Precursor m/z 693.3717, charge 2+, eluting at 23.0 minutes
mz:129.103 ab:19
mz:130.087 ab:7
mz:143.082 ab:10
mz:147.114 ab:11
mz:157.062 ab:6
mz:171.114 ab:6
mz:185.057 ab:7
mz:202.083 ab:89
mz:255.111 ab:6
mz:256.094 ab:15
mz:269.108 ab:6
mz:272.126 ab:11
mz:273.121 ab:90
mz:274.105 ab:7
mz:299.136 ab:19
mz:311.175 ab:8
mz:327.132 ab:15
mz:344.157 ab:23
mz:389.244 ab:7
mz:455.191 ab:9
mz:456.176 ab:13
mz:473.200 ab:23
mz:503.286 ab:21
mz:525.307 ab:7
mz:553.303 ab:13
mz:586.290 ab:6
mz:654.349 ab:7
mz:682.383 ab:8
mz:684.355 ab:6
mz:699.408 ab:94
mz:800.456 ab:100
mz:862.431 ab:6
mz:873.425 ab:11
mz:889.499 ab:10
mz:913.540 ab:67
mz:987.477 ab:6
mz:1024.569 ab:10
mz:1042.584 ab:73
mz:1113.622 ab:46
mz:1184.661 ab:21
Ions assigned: {"y1": 147.114, "y3": 389.244, "y4": 503.286, "y6": 699.408, "y7": 800.456, "y8": 913.540, "y9": 1042.584, "y10": 1113.622, "y11": 1184.661, "b2": 202.083, "b3": 273.121, "b4": 344.157, "b5": 473.200, "b6": 586.290, "y1-H2O": 129.103, "y1-NH3": 130.087, "y6-NH3": 682.383, "y9-H2O": 1024.569, "b2-NH3": 185.057, "b3-H2O": 255.111, "b3-NH3": 256.094, "b4-NH3": 327.132, "b5-H2O": 455.191, "b5-NH3": 456.176, "AA internal": 143.082, "AAE internal": 272.126, "PVN internal": 311.175, "PVNLE internal": 553.303}
Best candidate: SNAAEITPVNLEK
Posterior probability: 99%
Modifications: none
Calculated monoisotopic mass: 1384.7198 Da
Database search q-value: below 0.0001
Protein match: Alpha-2-macroglobulin (C3Y92_07020, A0A4P6HJG3)
Stretches of unproven order: S1-N2, P8-V9, L11-E12

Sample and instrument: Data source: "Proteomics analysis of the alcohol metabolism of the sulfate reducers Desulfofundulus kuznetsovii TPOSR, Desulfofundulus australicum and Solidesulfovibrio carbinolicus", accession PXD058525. Conditions of this sample: material: cells; genotype: wild type; treatment: electron donor: methanol; dose: 20 mM; medium: sulfate basal medium with cobalt and vitamin B12; time: mid-exponential phase. Digestion: trypsin. Instrument used: Orbitrap Exploris 480. Fragmentation used: HCD.